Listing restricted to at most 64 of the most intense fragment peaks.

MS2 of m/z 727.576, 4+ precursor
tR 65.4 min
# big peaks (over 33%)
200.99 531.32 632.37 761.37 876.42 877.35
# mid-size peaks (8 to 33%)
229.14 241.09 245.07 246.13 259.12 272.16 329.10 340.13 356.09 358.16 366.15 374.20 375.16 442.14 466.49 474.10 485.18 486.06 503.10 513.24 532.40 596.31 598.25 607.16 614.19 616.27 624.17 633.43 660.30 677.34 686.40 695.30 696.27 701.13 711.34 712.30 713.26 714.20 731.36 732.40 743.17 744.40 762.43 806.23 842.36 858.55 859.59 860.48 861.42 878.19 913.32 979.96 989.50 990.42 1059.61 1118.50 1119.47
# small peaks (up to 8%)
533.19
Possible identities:
- AEASTATVEAQVEEDEEEIDETGVEAR | 99%
Intensity explained: 60%
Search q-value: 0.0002
Stretches of unproven order: A1-E2, S4-V8, A10-Q11, V12-E17, G23-V24, A26-R27
Peak identities: 200.99 b2; 229.14 y2-NH3; 246.13 y2; 272.16 b3; 358.16 y3-NH3; 375.16 y3; 513.24 b6-H2O or y5-H2O; 531.32 y5; 532.40 y5 13C; 632.37 y6; 633.43 y6 13C; 731.36 b8; 761.37 y7; 762.43 y7 13C; 842.36 b9-H2O; 860.48 b9; 861.42 b9 13C; 876.42 y8; 877.35 y8 13C; 989.50 y9; 990.42 y9 13C; 1059.61 b11; 1118.50 y10; 1119.47 y10 13C

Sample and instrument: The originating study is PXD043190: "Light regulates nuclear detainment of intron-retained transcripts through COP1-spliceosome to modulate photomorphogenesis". The specimen is from Arabidopsis thaliana. The study asks how light and the E3 ligase COP1 control intron retention and nuclear detainment of intron-retained transcripts through the spliceosome during Arabidopsis seedling photomorphogenesis. For this proteomics part, tagged dominant cop1-6 suppressor proteins (DCS1–DCS6) were immunoprecipitated from overexpression lines, and co-purified proteins were identified to define the DCS interactomes and their links to the spliceosome. Immunoprecipitation of tagged DCS proteins, on-bead Lys-C/trypsin digestion, StageTip cleanup; Easy-nLC 1200 with a 35 cm C18 column, 75 min gradient; Orbitrap Eclipse DDA with HCD fragmentation and ion-trap MS2. Experimental condition: genotype: DCS6 overexpression (YFP tag); treatment: immunoprecipitation bait DCS6 (YFP tag). The peptides come from proteins digested with trypsin. Note that fragmentation was by HCD. Fragment tolerance: 0.5 m/z.